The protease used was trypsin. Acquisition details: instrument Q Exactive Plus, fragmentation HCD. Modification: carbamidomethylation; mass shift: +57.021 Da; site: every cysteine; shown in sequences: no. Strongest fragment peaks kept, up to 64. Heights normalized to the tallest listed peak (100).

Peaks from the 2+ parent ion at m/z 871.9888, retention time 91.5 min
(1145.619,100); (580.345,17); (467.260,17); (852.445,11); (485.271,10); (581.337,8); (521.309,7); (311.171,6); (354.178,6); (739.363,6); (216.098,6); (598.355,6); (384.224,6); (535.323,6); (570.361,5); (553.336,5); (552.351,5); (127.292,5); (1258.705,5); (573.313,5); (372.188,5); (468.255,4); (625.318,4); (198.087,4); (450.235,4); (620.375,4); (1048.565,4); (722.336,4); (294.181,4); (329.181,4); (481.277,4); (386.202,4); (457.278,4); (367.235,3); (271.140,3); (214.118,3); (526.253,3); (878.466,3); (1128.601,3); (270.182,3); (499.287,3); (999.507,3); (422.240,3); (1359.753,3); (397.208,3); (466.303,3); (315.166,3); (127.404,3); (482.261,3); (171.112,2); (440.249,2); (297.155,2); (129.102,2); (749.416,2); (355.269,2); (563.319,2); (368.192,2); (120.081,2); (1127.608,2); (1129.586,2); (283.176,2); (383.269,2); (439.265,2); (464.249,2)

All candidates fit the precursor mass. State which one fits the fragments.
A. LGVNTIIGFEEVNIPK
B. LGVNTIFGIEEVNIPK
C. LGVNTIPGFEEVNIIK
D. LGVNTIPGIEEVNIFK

Candidate D.

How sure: 0.99
Peak labels: 294.181 is y2+, 521.309 is y4+, 620.375 is y5+, 749.416 is y6+, 878.466 is y7+, 1048.565 is y9+, 1145.619 is y10+, 573.313 is y10++, 1258.705 is y11+, 1359.753 is y12+, 171.112 is b2+, 270.182 is b3+, 384.224 is b4+, 485.271 is b5+, 598.355 is b6+, 129.102 is y1-H2O+, 1127.608 is y10-H2O+, 1128.601 is y10-NH3+, 467.260 is b5-H2O+, 580.345 is b6-H2O+, 457.278 is a5+, 570.361 is a6+, 198.087 is int(NT-H2O), 214.118 is int(VN), 216.098 is int(NT), 271.140 is int(GVN), 297.155 is int(VNT-H2O), 311.171 is int(NTI-H2O), 315.166 is int(VNT), 329.181 is int(NTI), 372.188 is int(GVNT), 397.208 is int(PGIE), 526.253 is int(PGIEE), 625.318 is int(PGIEEV), 120.081 is imm. F